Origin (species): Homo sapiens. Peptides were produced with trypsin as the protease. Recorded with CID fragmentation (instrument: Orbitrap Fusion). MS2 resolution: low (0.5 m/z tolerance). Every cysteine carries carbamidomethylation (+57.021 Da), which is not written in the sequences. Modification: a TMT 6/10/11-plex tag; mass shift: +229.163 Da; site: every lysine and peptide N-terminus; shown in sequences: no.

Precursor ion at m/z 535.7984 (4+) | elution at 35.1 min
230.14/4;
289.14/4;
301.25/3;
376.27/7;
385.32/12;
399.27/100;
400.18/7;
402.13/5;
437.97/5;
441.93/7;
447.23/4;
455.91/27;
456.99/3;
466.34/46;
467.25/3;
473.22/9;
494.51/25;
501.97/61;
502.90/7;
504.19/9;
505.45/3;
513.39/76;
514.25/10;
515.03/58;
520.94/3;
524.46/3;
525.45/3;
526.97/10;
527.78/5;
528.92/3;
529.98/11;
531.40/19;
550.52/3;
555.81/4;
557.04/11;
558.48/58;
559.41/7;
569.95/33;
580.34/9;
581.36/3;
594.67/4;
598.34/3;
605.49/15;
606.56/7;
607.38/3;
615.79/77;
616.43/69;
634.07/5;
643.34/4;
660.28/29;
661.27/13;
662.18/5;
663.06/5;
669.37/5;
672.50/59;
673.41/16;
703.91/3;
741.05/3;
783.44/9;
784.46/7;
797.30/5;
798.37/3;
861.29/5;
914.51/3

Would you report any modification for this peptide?
No modifications to list.

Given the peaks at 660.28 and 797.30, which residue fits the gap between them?
Subtraction gives 137.02, which matches the residue mass of histidine (H) (137.06).

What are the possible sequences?
1. ETAEHLDLAGASSRPK (99%)

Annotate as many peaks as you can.
* 399.27 = b5++
* 615.79 = y10++
* 513.39 = b7++
* 501.97 = y8++
* 672.50 = y11++
* 558.48 = y9++
* 466.34 = y7++
* 569.95 = b8++
* 660.28 = b4
* 455.91 = b6++
* 494.51 = y12+++
* 605.49 = b9++
* 661.27 = b4 M+1
* 473.22 = y2
* 376.27 = y1
* 797.30 = b5
* 669.37 = b11++
* 741.05 = y12++
* 798.37 = b5 M+1
* 914.51 = y7-NH3

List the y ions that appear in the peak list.
y1, y2, y7, y8, y9, y10, y11 and y12.